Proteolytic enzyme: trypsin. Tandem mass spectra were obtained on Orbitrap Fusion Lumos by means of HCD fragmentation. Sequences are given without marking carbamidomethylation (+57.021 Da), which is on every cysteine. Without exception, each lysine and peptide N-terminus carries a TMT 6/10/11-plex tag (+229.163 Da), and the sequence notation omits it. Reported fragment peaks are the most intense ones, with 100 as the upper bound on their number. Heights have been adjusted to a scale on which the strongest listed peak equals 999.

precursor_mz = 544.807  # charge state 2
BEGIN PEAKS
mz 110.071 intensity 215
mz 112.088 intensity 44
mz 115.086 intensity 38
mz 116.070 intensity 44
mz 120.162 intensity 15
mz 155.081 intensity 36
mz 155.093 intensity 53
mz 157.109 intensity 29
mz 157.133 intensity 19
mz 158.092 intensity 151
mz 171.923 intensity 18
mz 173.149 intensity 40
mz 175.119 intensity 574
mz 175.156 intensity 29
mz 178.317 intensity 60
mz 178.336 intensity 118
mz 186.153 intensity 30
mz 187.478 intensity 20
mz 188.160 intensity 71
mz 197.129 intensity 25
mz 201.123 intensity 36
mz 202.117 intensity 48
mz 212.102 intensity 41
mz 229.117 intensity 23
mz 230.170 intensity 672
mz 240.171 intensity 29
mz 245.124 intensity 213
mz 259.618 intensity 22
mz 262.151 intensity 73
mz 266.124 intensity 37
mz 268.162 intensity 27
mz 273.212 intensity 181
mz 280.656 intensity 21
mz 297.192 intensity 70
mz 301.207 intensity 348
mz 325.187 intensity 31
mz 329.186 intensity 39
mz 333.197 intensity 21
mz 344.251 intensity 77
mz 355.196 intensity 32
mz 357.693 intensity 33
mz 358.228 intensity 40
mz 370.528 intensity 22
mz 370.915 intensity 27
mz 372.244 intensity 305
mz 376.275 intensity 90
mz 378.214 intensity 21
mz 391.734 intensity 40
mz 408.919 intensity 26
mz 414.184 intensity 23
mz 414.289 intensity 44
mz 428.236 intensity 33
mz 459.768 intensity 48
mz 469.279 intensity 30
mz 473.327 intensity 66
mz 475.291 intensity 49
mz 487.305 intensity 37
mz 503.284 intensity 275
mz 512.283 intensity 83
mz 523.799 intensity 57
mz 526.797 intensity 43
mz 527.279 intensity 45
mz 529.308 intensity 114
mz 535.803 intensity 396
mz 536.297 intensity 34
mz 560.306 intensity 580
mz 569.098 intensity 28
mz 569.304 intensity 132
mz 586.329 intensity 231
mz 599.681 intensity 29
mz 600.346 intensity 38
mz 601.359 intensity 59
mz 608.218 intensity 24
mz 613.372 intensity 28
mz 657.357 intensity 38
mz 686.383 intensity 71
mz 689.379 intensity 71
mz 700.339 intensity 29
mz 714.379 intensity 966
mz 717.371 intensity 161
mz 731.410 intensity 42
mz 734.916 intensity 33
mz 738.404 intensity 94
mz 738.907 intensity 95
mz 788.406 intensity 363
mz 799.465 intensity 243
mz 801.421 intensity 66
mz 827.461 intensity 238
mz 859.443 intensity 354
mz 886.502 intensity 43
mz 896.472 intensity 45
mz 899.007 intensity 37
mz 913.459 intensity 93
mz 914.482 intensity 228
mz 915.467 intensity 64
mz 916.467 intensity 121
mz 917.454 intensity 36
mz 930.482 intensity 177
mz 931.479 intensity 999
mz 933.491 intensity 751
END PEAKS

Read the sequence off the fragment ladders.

The precursor appears at m/z 544.807 with charge 2+; its neutral mass is 1087.599 Da.

Take water plus a proton (19.018) as the start and read the y series from the C-terminus:
y1 175.119: +156.101 = R
y2 262.151: +87.032 = S
y ion 529.308: +267.157 = a gap, left open
y ion 586.329: +57.021 = G
y ion 717.371: +131.042 = M
y ion 788.406: +71.035 = A
Difference between MH+ and the last y ion: 300.20 = A with the terminal +229.16

The b series goes from the N-terminus, and its starting value is a proton (1.007):
b1 301.207: +300.200 = A with the terminal +229.16
b2 372.244: +71.037 = A
b3 503.284: +131.040 = M
b4 560.306: +57.022 = G
b5 657.357: +97.051 = P
b6 714.379: +57.022 = G
b7 827.461: +113.082 = L/I
What remains between the final b ion and the whole peptide (MH+, less water)? 243.14 = perhaps R + S (order unknown)

The matched peptide is AAMGPGISR, calculated mass 1087.601 Da. These steps cannot tell L from I.

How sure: secure
Peak annotations:
- immonium R-NH3, 112.088
- int(GP), 155.081
- y1-H2O, 157.109
- y1-NH3, 158.092
- y1, 175.119
- int(IS), 201.123
- int(GPG), 212.102
- whole tag, 230.170
- y2-NH3, 245.124
- y2, 262.151
- a1, 273.212
- b1, 301.207
- int(GPGI), 325.187
- a2, 344.251
- int(PGIS), 355.196
- b2, 372.244
- a3, 475.291
- b3, 503.284
- y5-NH3, 512.283
- y5, 529.308
- p-H2O²⁺, 535.803
- p-NH3²⁺, 536.297
- b4, 560.306
- y6-NH3, 569.304
- y6, 586.329
- b5, 657.357
- a6, 686.383
- y7-NH3, 700.339
- b6, 714.379
- y7, 717.371
- y8, 788.406
- a7, 799.465
- b7, 827.461